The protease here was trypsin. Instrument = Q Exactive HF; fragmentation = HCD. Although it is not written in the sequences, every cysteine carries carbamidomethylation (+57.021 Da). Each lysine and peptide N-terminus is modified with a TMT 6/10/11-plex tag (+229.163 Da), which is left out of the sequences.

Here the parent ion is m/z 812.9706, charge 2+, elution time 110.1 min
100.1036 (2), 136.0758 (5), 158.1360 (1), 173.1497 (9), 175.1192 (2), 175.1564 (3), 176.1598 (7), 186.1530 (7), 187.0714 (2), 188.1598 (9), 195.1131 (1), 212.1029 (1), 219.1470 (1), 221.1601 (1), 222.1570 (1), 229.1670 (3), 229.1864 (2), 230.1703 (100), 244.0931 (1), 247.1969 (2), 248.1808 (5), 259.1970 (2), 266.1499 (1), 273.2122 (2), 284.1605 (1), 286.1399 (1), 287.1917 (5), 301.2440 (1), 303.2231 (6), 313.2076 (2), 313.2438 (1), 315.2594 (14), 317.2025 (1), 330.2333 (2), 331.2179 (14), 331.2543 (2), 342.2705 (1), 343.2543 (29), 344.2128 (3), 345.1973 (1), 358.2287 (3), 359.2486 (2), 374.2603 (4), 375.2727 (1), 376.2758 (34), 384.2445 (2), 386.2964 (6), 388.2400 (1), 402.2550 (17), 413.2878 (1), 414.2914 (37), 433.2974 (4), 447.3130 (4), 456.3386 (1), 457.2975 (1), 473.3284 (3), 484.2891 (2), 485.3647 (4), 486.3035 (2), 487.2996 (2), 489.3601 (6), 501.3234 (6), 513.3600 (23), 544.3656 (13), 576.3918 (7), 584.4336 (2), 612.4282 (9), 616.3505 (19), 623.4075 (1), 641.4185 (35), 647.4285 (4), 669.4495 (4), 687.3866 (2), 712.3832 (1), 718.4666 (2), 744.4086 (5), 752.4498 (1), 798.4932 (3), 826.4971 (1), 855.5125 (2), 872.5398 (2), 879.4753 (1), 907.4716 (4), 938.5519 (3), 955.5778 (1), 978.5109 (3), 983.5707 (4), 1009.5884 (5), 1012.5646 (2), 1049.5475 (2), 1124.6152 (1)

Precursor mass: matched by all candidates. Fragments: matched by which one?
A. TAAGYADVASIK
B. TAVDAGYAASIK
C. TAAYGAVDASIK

B, that is, TAVDAGYAASIK. Per candidate, the matched b and y ions number 8 for A, 17 for B and 8 for C.

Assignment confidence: 99%
Peaks accounted for: 376.2758: y1 +K, 489.3601: y2 +I, 576.3918: y3 +S, 647.4285: y4 +A, 718.4666: y5 +A, 938.5519: y7 +GY, 1009.5884: y8 +A, 1124.6152: y9 +D, 331.2179: b1 +T, 402.2550: b2 +A, 501.3234: b3 +V, 616.3505: b4 +D, 687.3866: b5 +A, 744.4086: b6 +G, 907.4716: b7 +Y, 978.5109: b8 +A, 1049.5475: b9 +A, 359.2486: y1-17, 384.2445: b2-18, 303.2231: a1, 374.2603: a2, 473.3284: a3, 879.4753: a7, 244.0931: int. DAG, 286.1399: int. AVD, 136.0758: Imm-Y, 230.1703: tag ion